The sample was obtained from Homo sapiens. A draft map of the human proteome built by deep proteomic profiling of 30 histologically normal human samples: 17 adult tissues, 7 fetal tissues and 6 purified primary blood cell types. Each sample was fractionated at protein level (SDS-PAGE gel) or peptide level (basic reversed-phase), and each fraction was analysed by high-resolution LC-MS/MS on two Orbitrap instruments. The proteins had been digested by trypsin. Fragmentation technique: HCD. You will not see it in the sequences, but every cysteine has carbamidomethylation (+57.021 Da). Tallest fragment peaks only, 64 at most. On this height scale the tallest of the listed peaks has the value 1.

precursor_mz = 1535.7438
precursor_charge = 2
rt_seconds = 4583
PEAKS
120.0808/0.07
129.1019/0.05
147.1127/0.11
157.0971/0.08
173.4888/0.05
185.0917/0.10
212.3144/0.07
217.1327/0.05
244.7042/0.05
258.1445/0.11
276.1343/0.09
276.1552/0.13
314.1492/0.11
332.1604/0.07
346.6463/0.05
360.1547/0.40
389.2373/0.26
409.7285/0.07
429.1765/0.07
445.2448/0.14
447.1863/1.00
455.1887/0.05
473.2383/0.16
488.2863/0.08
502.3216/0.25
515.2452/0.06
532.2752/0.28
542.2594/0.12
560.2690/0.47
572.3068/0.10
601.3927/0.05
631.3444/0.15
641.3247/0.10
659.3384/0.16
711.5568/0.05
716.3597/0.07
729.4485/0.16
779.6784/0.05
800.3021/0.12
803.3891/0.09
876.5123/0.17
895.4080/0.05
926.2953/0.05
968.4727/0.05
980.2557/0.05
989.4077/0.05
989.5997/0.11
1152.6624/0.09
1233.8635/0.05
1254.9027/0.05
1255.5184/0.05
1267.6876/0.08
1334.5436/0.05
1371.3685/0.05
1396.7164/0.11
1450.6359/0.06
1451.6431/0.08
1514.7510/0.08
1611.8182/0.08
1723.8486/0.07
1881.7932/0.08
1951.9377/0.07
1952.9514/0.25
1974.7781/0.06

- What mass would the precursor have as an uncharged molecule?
  It comes to 3069.473 Da, via (m/z − 1.00728) × 2.

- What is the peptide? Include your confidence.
  SPFDIVGSSDNPDQNTEDYLFQVILEK (prob. 0.90)

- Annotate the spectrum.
  F immonium: 120.0808
y1-H2O: 129.1019
y1: 147.1127
a2: 157.0971
b2: 185.0917
y2-H2O: 258.1445
int(FQ): 276.1343
y2: 276.1552
b3-H2O: 314.1492
b3: 332.1604
int(PFD): 360.1547
y3: 389.2373
b4-H2O: 429.1765
b4: 447.1863
int(NPDQ): 455.1887
int(PFDI): 473.2383
int(LFQV): 488.2863
y4: 502.3216
a5: 532.2752
b5-H2O: 542.2594
b5: 560.2690
int(PFDIV): 572.3068
y5: 601.3927
a6: 631.3444
b6-H2O: 641.3247
b6: 659.3384
b7: 716.3597
y6: 729.4485
b8: 803.3891
y7: 876.5123
y8: 989.5997
y9: 1152.6624
y10: 1267.6876
y13: 1611.8182

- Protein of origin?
  Protein kinase C iota type (PRKCI, P41743), residues 451 to 477.

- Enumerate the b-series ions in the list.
  b2, b3, b4, b5, b6, b7 and b8.